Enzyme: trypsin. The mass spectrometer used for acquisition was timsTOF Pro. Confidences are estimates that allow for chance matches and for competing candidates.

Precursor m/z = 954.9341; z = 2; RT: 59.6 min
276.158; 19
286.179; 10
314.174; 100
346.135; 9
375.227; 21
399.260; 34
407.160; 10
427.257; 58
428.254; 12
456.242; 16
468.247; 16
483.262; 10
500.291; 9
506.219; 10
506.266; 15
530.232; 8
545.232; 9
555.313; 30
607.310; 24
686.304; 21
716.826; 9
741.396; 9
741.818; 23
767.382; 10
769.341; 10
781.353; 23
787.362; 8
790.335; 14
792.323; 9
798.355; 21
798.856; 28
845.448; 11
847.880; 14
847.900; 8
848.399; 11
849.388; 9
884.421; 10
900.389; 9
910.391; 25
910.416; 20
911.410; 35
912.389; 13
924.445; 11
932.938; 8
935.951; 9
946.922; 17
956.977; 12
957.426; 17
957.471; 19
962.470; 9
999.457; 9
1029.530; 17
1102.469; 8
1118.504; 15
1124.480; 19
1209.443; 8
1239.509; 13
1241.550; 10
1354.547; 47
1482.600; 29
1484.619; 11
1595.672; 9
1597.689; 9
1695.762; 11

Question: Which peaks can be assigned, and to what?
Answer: y2 (276.158) | a3 (286.179) | b3 (314.174) | y3 (375.227) | a4 (399.260) | b4 (427.257) | internal-VIQD (456.242) | y4 (506.266) | b5 (555.313) | y5 (607.310) | y12^2 (741.818) | y6 (781.353) | y13^2 (798.355) | y13^2+i (798.856) | y14^2 (847.880) | b8 (900.389) | y7 (910.391) | b9 (999.457) | y9 (1124.480) | y10 (1239.509) | y11 (1354.547) | y12 (1482.600) | y13 (1595.672)

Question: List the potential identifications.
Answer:
* DVVIQDDDVEC[Propionamide]TMVEK | confident